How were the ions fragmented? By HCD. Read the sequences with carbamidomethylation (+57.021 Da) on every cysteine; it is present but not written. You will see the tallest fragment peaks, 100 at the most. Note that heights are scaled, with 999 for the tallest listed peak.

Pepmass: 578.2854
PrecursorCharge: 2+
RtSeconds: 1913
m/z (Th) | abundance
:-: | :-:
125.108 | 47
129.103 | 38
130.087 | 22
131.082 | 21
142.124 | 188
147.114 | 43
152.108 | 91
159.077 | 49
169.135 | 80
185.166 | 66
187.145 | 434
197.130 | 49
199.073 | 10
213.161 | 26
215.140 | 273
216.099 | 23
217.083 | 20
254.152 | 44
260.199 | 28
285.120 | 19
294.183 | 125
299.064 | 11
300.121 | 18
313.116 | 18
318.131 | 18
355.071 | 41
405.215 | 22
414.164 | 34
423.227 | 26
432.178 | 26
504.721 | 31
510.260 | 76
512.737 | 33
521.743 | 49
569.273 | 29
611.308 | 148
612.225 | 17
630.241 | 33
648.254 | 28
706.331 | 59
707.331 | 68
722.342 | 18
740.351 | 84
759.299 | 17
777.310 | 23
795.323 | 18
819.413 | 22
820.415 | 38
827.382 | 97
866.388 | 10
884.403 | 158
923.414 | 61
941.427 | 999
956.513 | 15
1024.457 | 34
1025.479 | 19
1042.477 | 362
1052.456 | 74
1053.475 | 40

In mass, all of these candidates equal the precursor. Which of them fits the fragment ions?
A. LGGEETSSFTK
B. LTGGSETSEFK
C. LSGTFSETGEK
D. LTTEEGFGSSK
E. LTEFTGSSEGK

B, LTGGSETSEFK. Ion matches (b and y): 3 for A, 12 for B, 4 for C, 5 for D and 5 for E.

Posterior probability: 0.99
Ions assigned: 941.427 y9, 187.145 a2, 1042.477 y10, 215.140 b2, 884.403 y8, 611.308 y5, 294.183 y2, 827.382 y7, 740.351 y6, 510.260 y4, 923.414 y9-18, 159.077 internal TG, 197.130 b2-18, 521.743 y10^2, 254.152 b3-18, 147.114 y1, 129.103 y1-18, 1024.457 y10-18, 512.737 y10-18^2, 569.273 precursor-18^2, 423.227 y3, 216.099 internal TGG, 130.087 y1-17, 405.215 y3-18, 131.082 internal TG-28, 217.083 internal SE, 318.131 internal SET, 722.342 y6-18, 300.121 internal SET-18, 199.073 internal SE-18, 866.388 y8-18